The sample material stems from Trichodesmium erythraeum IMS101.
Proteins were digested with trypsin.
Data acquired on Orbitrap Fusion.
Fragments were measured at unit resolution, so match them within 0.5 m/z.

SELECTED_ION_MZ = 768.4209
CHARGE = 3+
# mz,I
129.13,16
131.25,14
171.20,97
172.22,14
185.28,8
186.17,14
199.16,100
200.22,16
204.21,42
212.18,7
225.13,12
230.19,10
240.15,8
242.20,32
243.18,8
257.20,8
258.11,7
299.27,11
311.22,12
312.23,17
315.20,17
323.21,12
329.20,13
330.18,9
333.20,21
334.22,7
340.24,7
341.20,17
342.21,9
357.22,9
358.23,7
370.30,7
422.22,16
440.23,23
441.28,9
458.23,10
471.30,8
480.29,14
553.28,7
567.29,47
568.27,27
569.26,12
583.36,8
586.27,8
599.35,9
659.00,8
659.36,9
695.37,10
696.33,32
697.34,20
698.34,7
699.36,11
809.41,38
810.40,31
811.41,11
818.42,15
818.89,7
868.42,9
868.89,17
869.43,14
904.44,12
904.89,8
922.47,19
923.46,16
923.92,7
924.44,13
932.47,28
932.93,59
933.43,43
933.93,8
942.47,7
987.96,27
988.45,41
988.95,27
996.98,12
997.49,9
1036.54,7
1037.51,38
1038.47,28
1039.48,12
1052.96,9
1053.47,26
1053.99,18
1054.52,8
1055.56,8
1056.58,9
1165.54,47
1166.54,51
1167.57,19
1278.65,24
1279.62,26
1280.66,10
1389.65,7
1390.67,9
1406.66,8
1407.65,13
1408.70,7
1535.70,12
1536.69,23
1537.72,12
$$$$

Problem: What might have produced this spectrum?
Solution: VVLQGATVEQIKDILESFEGK (99%)

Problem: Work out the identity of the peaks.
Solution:
| m/z | ion |
|---|---|
| 204.21 | y2 |
| 333.20 | y3 |
| 480.29 | y4 |
| 567.29 | y5 |
| 696.33 | y6 |
| 809.41 | y7 |
| 922.47 | y8 |
| 1037.51 | y9 |
| 1165.54 | y10 |
| 583.36 | y10(2+) |
| 1278.65 | y11 |
| 1406.66 | y12 |
| 1535.70 | y13 |
| 818.42 | y14(2+) |
| 868.42 | y15(2+) |
| 932.93 | y17(2+) |
| 996.98 | y18(2+) |
| 1052.96 | y19(2+) |
| 199.16 | b2 |
| 312.23 | b3 |
| 440.23 | b4 |
| 129.13 | y1-H2O |
| 186.17 | y2-H2O |
| 315.20 | y3-H2O |
| 1389.65 | y12-NH3 |
| 422.22 | b4-H2O |
| 171.20 | a2 |
| 869.43 | b16(2+) or a9 |
| 904.44 | y8-H2O or y16(2+) |
| 441.28 | b4+i |
| 1038.47 | y9+i |